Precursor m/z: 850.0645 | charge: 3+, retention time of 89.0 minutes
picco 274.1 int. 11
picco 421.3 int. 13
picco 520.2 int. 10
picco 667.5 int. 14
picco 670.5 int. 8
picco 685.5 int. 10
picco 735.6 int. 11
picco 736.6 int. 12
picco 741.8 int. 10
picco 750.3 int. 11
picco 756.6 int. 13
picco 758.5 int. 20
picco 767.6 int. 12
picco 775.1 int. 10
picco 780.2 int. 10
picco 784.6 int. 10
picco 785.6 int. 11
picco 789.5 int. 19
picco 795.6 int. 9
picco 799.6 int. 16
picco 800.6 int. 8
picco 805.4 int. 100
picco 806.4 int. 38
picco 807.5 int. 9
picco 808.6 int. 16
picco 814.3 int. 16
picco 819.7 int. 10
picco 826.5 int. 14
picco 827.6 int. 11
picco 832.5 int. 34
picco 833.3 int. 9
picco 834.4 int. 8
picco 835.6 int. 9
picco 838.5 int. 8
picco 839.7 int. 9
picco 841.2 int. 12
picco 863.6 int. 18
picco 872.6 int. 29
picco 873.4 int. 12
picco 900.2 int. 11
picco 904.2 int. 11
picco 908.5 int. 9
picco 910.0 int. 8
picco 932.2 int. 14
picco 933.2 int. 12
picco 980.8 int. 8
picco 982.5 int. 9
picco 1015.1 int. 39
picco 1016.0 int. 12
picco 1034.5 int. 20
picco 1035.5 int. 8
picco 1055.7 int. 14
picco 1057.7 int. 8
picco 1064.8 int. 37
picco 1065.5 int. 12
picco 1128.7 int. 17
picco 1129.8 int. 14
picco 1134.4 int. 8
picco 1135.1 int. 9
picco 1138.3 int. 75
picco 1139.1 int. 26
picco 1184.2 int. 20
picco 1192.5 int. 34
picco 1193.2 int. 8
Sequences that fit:
- SWFVDDVEVHTAQTQPREEQF | near certain
Elemental formula: C113H162N30O38; Error: +2.0 ppm; Observed mass: 2547.172 Da; Residues whose order the peaks leave open: S1-W2, V7-V9, H10-Q13, P16-Q20
Matched peaks: 805.4 -> y6 | 1034.5 -> y8 | 736.6 -> y12++ | 900.2 -> y15++ | 1015.1 -> y17++ | 1064.8 -> y18++ | 1138.3 -> y19++ | 274.1 -> b2 | 421.3 -> b3 | 520.2 -> b4 | 750.3 -> b6 | 808.6 -> b14++ | 872.6 -> b15++ | 1192.5 -> b20++ | 863.6 -> b15-H2O++ | 806.4 -> y6 M+1 | 1035.5 -> y8 M+1

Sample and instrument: The sample analysed here came from Homo sapiens. The protein sample was treated with chymotrypsin for digestion. Peptide fragmentation: CID. Fragments were measured at unit resolution, so match them within 0.5 m/z.